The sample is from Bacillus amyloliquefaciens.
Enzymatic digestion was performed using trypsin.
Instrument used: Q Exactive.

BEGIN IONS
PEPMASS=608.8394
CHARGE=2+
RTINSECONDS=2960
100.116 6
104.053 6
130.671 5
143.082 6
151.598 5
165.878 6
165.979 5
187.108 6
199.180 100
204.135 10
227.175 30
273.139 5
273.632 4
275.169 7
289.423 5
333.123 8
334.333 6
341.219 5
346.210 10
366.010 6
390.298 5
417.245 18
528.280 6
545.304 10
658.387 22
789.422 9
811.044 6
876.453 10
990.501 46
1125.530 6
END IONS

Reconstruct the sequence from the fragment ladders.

Converting the precursor at m/z 608.8394 (2+) to neutral mass gives 1215.664 Da.

y fragments, read from the C-terminus, starting with one water and one proton (19.018):
y2 204.135: +185.117 = a gap that could be G + K
y3 275.169: +71.034 = A
y4 346.210: +71.041 = A
y5 417.245: +71.035 = A
y6 545.304: +128.059 = Q
y7 658.387: +113.083 = L/I
y8 789.422: +131.035 = M
y9 876.453: +87.031 = S
y10 990.501: +114.048 = N
What is left from the last y ion to MH+: 226.17 = tentatively L/I + L/I

From the N-terminus, the b series, with one proton (1.007) as its origin:
b2 227.175: +226.168 = tentatively L/I + L/I
b3 341.219: +114.044 = N

Putting the steps together: <gap 226.168>NSMLQAAA<gap 185.117>. This is not a full sequence. Leu and Ile weigh the same, so both are written L.

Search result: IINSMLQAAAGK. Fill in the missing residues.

Gap 226.168 -> II (226.168)
Gap 185.117 -> GK (185.116)
Peptide mass: 1215.665 Da (calculated).

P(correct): 0.99
Fragment matches: 104.053 is imm M, 143.082 is int. AA, 187.108 is y2-NH3, 199.180 is a2, 204.135 is y2, 227.175 is b2, 275.169 is y3, 333.123 is int. NSM, 341.219 is b3, 346.210 is y4, 417.245 is y5, 528.280 is y6-NH3, 545.304 is y6, 658.387 is y7, 789.422 is y8, 876.453 is y9, 990.501 is y10